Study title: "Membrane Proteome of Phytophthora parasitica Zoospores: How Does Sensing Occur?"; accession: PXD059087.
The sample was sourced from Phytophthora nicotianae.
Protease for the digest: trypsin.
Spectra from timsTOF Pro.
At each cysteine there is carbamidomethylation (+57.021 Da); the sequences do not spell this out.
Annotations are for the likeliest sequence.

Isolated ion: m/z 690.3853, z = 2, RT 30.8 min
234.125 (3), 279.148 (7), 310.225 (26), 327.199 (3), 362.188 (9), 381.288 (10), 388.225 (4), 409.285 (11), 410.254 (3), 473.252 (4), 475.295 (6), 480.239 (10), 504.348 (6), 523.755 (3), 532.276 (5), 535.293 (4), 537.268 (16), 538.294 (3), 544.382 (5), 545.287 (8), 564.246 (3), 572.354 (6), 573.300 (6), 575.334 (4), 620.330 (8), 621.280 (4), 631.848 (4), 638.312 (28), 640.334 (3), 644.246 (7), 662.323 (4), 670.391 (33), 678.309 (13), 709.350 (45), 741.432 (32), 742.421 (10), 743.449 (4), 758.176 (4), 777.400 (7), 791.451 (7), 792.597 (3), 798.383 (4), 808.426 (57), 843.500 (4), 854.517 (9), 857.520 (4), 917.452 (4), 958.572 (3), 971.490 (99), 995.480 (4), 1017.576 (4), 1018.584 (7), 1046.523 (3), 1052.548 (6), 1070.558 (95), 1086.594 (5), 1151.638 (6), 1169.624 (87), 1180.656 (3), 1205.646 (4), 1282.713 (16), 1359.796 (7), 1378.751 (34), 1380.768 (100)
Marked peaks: 971.490: y(9), 1070.558: y(10), 1169.624: y(11), 808.426: y(8), 709.350: y(7), 638.312: y(6), 537.268: y(5), 1282.713: y(12), 409.285: b(4), 381.288: a(4), 480.239: y(4), 1052.548: y(10)-18, 1151.638: y(11)-18, 572.354: b(5), 475.295: internal-IVVY, 1086.594: b(11), 843.500: b(8), 621.280: y(6)-17
Peptide call: PIVVYVATGGEFK
How sure: 99%
Other contenders: n/a
Mods: none; Formula: C66H102N14O18; Precursor mass error: +4.6 ppm; Cleavages seen: 10 of 12